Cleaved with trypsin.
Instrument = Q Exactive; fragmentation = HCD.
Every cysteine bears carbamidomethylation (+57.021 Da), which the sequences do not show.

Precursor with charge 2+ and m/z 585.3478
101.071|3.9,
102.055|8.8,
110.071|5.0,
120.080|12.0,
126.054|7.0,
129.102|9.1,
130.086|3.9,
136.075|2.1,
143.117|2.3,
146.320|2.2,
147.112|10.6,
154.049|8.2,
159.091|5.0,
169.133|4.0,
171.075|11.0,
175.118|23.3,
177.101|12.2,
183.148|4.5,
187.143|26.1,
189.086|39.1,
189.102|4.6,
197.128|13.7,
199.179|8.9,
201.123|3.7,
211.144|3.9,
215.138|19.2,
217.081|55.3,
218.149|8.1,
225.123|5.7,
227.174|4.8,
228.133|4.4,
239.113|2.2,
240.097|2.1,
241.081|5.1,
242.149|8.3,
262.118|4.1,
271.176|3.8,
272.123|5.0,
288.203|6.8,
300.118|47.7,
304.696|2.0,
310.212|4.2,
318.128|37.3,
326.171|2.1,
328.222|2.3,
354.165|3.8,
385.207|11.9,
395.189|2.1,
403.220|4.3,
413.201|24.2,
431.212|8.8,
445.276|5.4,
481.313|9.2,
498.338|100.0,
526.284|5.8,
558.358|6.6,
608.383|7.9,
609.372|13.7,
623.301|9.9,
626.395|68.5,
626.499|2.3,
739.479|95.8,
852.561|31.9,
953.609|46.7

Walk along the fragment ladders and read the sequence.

Neutral precursor mass: 1168.681 Da, from m/z 585.3478 at charge 2+.

Here is the y series, read from the C-terminus and starting from water plus a proton (19.018):
y1 175.118: +156.100 = R
y2 288.203: +113.085 = L/I
y4 498.338: +210.135 = tentatively L/I + P, order unknown
y5 626.395: +128.057 = Q
y6 739.479: +113.084 = L/I
y7 852.561: +113.082 = L/I
y8 953.609: +101.048 = T
Delta mass, final y ion to intact peptide (MH+): 216.08 = tentatively D + T, or E + S, order unknown

In the b series, reading runs from the N-terminus and begins at a proton (1.007):
b2 217.081: +216.074 = tentatively D + T, or E + S, order unknown
b3 318.128: +101.047 = T
b4 431.212: +113.084 = L/I

Reading, N- to C-terminus: [216.074 Da]TLLQ[210.135 Da]LR (unresolved stretches are given as masses). L is written for L/I.

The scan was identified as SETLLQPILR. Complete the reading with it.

SE accounts for the 216.074 gap (calc. 216.075).
PI accounts for the 210.135 gap (calc. 210.137).
Whole peptide: calculated 1168.682 Da, measured 1168.681.

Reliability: confident, 99%
Annotated peaks: 101.071 Imm-Q; 102.055 Imm-E; 175.118 y1+; 183.148 int(PI-CO); 187.143 int(TL-CO); 189.086 a2+; 197.128 int(TL-H2O); 199.179 int(LL-CO); 211.144 int(PI); 215.138 int(TL); 217.081 b2+; 227.174 int(LL); 242.149 int(LQ); 271.176 y2-NH3+; 288.203 y2+; 300.118 b3-H2O+; 310.212 int(TLL-H2O); 318.128 b3+; 328.222 int(TLL); 413.201 b4-H2O+; 431.212 b4+; 481.313 y4-NH3+; 498.338 y4+; 526.284 b5-H2O+; 609.372 y5-NH3+; 626.395 y5+; 739.479 y6+; 852.561 y7+; 953.609 y8+